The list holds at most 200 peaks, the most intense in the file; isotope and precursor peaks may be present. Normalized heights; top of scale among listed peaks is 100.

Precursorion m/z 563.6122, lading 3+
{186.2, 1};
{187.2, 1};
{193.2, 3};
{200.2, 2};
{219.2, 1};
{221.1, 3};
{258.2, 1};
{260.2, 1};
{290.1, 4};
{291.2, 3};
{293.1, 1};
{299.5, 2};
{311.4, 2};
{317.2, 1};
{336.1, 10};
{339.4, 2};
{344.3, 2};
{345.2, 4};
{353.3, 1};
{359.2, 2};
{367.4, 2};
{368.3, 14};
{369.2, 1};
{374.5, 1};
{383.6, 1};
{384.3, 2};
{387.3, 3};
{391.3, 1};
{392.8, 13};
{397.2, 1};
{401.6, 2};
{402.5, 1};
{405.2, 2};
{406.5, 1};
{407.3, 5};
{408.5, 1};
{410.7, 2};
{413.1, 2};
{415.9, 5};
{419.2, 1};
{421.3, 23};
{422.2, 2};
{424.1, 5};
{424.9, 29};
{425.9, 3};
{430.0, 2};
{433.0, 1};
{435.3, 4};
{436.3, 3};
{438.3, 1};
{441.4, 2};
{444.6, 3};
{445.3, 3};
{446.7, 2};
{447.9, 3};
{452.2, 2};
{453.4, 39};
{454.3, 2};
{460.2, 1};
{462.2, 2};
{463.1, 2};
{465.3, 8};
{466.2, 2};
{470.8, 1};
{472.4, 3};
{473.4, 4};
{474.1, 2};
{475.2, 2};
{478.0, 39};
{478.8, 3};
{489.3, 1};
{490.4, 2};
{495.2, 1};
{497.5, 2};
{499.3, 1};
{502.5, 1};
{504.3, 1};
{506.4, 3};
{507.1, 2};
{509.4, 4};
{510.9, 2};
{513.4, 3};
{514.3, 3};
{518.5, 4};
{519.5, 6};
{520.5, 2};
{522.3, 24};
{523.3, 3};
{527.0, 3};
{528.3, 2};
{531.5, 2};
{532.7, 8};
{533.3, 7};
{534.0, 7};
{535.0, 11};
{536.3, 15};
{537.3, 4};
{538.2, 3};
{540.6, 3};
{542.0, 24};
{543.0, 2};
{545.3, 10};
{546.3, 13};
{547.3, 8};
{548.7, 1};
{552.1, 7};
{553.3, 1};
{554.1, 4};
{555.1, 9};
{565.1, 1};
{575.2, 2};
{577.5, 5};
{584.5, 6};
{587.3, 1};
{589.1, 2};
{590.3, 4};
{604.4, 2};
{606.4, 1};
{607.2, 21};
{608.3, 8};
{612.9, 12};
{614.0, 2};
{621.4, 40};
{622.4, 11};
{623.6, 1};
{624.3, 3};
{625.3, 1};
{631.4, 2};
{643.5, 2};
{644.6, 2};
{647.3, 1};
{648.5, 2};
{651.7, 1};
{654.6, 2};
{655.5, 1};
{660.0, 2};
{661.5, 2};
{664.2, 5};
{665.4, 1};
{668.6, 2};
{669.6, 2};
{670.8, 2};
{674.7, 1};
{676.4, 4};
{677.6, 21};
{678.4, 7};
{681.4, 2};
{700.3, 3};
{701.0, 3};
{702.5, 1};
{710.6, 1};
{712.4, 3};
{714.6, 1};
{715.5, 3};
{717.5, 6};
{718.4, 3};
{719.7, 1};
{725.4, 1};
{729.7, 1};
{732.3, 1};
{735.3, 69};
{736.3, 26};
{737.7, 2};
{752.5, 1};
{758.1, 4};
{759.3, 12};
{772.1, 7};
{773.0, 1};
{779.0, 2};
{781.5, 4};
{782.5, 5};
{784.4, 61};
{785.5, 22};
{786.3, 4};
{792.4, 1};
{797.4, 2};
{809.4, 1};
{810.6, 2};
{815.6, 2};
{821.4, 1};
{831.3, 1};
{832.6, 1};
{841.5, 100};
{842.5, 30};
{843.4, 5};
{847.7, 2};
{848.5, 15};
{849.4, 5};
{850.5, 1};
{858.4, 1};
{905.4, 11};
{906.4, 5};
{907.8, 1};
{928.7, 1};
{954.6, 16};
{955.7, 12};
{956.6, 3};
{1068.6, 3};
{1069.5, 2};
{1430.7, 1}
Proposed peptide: DGYEAAQIGYVDFIK
Match probability: 99%
Modified residues: none; Precursor mass error: +3.2 ppm; Share of listed intensity explained: 65%; Bonds covered: 11 of 14; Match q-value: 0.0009; Order not shown by the fragments: D1-G2, F13-K15
Annotated peaks: 336.1 [b3+], 368.3 [b7++], 392.8 [y6++], 407.3 [y3+], 421.3 [y7++], 424.9 [b8++], 453.4 [b9++], 465.3 [b4+], 466.2 [b4+ M+1], 478.0 [y8++], 522.3 [y4+], 523.3 [y4+ M+1], 535.0 [b10++], 536.3 [b5+], 537.3 [b5+ M+1], 542.0 [y9++], 577.5 [y10++], 607.2 [b6+], 608.3 [b6+ M+1], 612.9 [y11++], 621.4 [y5+], 622.4 [y5+ M+1], 677.6 [y12++], 735.3 [b7+], 736.3 [b7+ M+1], 759.3 [y13++], 784.4 [y6+], 785.5 [y6+ M+1], 841.5 [y7+], 842.5 [y7+ M+1], 848.5 [b8+], 849.4 [b8+ M+1], 905.4 [b9+], 906.4 [b9+ M+1], 954.6 [y8+], 955.7 [y8+ M+1], 1068.6 [b10+], 1069.5 [b10+ M+1]

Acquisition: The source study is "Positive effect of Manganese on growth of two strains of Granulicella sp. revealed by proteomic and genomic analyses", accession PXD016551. Taxonomy: Granulicella sp. Conditions of this sample: strain: WH15; genome: CP042596; material: cells (cytosolic protein extract); time: day 4 of growth; medium: PSYL5 medium. For digestion, trypsin was used. Acquired on LTQ Orbitrap Velos with CID. Low-resolution MS/MS; allow 0.5 m/z on fragment masses.